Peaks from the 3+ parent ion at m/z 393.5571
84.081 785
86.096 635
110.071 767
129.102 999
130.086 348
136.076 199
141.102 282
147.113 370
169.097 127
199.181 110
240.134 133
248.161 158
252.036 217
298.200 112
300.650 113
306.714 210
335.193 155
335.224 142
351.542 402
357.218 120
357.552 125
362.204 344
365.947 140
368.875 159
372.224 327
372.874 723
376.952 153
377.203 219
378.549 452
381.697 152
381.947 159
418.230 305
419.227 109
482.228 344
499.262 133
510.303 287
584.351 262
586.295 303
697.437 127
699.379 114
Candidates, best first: {"K[Carbamidomethyl]RELIM[Oxidation]STK": 0.55, "[Carbamidomethyl]-KRELIM[Oxidation]STK": 0.10, "KRE[Carbamidomethyl]LIM[Oxidation]STK": 0.10}
The site of the modification is ambiguous.
Observed mass: 1177.649 Da
Ion assignments, taking the likeliest candidate: {"129.102": "y1-18", "84.081": "immonium K-17", "86.096": "immonium L/I", "147.113": "y1", "130.086": "y1-17", "482.228": "y4", "372.224": "parent-64^3+", "418.230": "y4-64", "584.351": "b4", "248.161": "y2", "335.193": "y3", "697.437": "b5", "419.227": "y7^2+"}

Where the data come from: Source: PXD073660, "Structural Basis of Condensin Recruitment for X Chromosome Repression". Biological source: Caenorhabditis elegans. Experimental condition: treatment: BS3 cross-linking; dose: 0.5 mM BS3; extract: in-gel trypsin digest of cross-linked bands. Proteins were cut into peptides with trypsin. The spectra were recorded on Orbitrap Ascend.